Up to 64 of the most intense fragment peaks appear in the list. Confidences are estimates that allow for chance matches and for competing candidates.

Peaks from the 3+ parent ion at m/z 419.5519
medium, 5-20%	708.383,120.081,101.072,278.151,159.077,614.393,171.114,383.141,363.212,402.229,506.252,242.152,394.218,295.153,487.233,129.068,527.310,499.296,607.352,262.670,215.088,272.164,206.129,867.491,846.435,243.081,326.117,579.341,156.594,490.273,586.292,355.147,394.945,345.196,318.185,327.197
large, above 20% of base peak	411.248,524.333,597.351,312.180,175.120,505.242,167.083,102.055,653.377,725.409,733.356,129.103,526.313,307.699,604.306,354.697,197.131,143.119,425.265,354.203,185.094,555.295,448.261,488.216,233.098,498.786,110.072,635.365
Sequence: EMTGLQATLHR
How sure: 90%
Modified residues: none
Calculated monoisotopic mass: 1255.6343 Da
Mass error: -0.3 ppm
Bond coverage: 8 of 10
Protein: dTDP-4-dehydrorhamnose reductase (C3Y92_20460, A0A4P6HRZ5)
Peak annotations:
- y1 +R, 175.120
- y2 +H, 312.180
- y2++, 156.594
- y3 +L, 425.265
- y4 +T, 526.313
- y5 +A, 597.351
- y6 +Q, 725.409
- y6++, 363.212
- y8++ +GL, 448.261
- y9++ +T, 498.786
- y2-NH3, 295.153
- y5-H2O, 579.341
- y6-NH3, 708.383
- y6-H2O++, 354.203
- y6-NH3++, 354.697
- y9-NH3++, 490.273
- b2-H2O, 243.081
- a1, 102.055
- a2, 233.098
- int GL-CO, 143.119
- int TG, 159.077
- int GL, 171.114
- int LQ, 242.152
- int TGL, 272.164
- immonium Q, 101.072
- immonium H, 110.072
Probably mixed in: KGGFDVEIVHR (3+), giving y3 411.248, b5 505.242, y4 524.333, y5 653.377, b7 733.356

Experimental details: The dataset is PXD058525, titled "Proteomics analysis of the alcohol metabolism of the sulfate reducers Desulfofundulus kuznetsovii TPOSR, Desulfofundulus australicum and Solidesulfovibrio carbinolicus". Recorded for this sample: material: cells; genotype: wild type; treatment: electron donor: methanol; dose: 20 mM; medium: sulfate basal medium with cobalt and vitamin B12; time: mid-exponential phase. Digestion was done with trypsin. The mass spectrometer used was Orbitrap Exploris 480, with HCD as the fragmentation method.